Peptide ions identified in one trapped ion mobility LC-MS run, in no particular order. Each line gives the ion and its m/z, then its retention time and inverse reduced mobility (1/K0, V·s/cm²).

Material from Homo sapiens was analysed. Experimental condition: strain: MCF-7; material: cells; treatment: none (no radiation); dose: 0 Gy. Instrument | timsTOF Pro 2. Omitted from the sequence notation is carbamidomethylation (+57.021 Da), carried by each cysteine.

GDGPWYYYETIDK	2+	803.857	51.3	1.050
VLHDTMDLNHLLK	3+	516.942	36.6	0.823
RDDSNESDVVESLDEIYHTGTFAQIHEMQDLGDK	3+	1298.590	71.8	1.182
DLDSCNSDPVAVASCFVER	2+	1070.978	62.7	1.188
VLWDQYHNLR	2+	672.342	29.8	1.010
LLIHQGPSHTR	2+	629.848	4.2	0.975
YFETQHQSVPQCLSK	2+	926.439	18.1	1.133
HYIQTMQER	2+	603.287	6.2	0.930
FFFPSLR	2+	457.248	56.7	0.823
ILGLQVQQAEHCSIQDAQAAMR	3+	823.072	49.0	1.082
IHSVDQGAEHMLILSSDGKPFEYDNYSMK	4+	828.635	49.8	1.036
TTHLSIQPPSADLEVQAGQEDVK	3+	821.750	41.9	0.966
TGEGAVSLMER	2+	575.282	21.2	0.902
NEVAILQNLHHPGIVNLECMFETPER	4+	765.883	73.2	0.988
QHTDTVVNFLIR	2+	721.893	43.1	1.021
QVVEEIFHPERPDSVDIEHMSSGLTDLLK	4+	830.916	73.9	0.970
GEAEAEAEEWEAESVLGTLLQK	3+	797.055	82.3	1.049
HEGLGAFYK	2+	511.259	14.0	0.874
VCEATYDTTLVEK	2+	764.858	24.0	1.025
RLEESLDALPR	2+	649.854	26.1	0.991
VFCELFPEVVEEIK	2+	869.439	77.8	1.123
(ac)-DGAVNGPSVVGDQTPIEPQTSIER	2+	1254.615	51.0	1.304
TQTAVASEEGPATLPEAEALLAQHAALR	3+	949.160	64.7	1.162
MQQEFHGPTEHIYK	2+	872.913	13.0	1.108
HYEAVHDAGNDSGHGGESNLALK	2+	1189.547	8.0	1.236
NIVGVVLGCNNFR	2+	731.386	54.8	1.021
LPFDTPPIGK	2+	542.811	41.8	0.890
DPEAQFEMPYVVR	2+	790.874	55.9	1.045
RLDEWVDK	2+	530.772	14.3	0.864
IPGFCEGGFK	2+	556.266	32.9	0.880
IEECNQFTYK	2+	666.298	16.1	0.980
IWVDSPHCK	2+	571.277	9.6	0.911
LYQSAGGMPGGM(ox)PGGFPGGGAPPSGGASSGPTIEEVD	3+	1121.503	57.3	1.071